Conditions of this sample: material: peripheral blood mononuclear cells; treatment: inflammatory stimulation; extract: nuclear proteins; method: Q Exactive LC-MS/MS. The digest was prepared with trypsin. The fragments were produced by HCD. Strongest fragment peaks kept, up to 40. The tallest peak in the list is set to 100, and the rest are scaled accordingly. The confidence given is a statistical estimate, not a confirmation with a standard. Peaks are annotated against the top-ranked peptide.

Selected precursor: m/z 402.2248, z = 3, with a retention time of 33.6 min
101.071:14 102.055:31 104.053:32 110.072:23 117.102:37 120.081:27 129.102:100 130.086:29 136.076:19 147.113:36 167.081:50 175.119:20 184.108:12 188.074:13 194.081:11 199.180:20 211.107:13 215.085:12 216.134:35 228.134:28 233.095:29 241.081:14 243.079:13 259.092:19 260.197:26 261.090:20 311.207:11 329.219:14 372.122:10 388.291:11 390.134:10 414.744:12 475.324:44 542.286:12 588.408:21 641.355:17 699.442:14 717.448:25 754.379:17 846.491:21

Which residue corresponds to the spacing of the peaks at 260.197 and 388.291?
The interval measures 128.094 and matches lysine (K), residue mass 128.095.

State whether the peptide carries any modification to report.
No, nothing to report.

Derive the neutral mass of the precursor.
1203.653 Da, i.e. (m/z − 1.00728) × 3.

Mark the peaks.
147.113 [y_1 +K] | 260.197 [y_2 +L] | 388.291 [y_3 +K] | 475.324 [y_4 +S] | 588.408 [y_5 +L] | 717.448 [y_6 +E] | 846.491 [y_7 +E] | 228.134 [b_2 +VQ] | 129.102 [y_1-H2O] | 130.086 [y_1-NH3] | 699.442 [y_6-H2O] | 414.744 [y_7-H2O++] | 211.107 [b_2-NH3] | 311.207 [int. LSK-H2O] | 329.219 [int. LSK] | 372.122 [int. MEE-H2O] | 390.134 [int. MEE] | 101.071 [imm Q] | 102.055 [imm E] | 104.053 [imm M]

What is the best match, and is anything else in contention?
VQMEELSKLK (firm, 99%)

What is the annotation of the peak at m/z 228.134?
At m/z 228.134: b_2, corresponding to the first 2 residues (VQ), charge 1+.